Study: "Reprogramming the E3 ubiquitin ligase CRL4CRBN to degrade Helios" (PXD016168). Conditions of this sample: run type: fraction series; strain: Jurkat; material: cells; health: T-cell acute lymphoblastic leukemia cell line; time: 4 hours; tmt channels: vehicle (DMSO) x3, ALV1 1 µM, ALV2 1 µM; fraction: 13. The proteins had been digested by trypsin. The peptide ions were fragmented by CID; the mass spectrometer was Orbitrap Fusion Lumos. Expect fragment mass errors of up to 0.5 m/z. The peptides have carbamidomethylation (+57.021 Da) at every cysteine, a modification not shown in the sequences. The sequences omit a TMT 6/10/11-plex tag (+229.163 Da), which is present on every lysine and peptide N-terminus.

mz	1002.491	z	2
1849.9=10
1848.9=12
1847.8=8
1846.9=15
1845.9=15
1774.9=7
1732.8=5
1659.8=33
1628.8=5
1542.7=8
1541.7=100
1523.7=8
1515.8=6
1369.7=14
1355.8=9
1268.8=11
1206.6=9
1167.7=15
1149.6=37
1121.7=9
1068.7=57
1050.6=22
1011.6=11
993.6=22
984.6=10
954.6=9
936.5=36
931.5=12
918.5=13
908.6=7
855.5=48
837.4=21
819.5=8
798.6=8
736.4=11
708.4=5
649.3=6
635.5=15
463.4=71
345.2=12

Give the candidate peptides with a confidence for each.
DGSCSTVGGVGYGDSK
P(correct): 0.99
Runners-up: none

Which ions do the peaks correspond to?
{"345.2": "b1", "463.4": "y2", "635.5": "y4", "649.3": "b4", "708.4": "a5", "736.4": "b5", "798.6": "y5", "819.5": "b6-18", "837.4": "b6", "855.5": "y6", "908.6": "a7", "918.5": "b7-18", "936.5": "b7", "954.6": "y7", "1011.6": "y8", "1050.6": "b9", "1068.7": "y9", "1121.7": "a10", "1149.6": "b10", "1167.7": "y10", "1206.6": "b11", "1268.8": "y11", "1355.8": "y12", "1369.7": "b12", "1515.8": "y13", "1523.7": "b14-18", "1541.7": "b14", "1542.7": "b14 M+1", "1628.8": "b15", "1659.8": "y15"}

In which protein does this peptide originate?
Zinc finger protein 277 (ZNF277, Q9NRM2), residues 18 to 33.